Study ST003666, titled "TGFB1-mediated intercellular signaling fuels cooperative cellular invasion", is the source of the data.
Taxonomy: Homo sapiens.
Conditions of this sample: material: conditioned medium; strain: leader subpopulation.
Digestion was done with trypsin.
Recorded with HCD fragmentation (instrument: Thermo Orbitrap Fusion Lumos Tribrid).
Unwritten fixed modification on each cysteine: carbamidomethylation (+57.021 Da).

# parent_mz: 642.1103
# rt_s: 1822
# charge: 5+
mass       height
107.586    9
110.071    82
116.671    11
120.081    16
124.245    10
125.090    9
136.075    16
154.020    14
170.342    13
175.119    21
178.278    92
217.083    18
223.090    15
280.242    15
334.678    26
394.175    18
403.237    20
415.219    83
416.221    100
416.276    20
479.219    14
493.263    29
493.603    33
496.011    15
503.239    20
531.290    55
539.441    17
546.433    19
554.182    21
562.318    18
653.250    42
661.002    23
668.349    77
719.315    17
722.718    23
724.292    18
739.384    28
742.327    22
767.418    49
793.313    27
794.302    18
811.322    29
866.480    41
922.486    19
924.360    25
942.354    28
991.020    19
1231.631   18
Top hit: DDEHGVASMVSVHVEHPQEASVVVHQVER
Conf.: firm
PTMs: none
Theoretical neutral mass: 3205.5211 Da
Precursor error: -1.9 ppm
Matched intensity: 50%
Backbone bonds with an ion: 14 of 28
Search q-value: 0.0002
Source protein: Latent-transforming growth factor beta-binding protein 4 (LTBP4, Q8N2S1)
Position in protein: 211-239
Protein's organism: Homo sapiens
Residues the ladder does not order: D1-G5, S11-H16, P17-E19, A20-V22, V27-E28
Assigned peaks:
- 110.071: immonium H
- 175.119: y1
- 334.678: y5²⁺
- 403.237: y3
- 493.263: y13³⁺
- 503.239: HVEH internal
- 531.290: y4
- 554.182: b5
- 562.318: y10²⁺
- 653.250: b6
- 668.349: y5
- 722.718: y19³⁺
- 724.292: b7
- 739.384: y13²⁺
- 767.418: y6
- 793.313: b8-H2O
- 811.322: b8
- 866.480: y7
- 924.360: b9-H2O
- 942.354: b9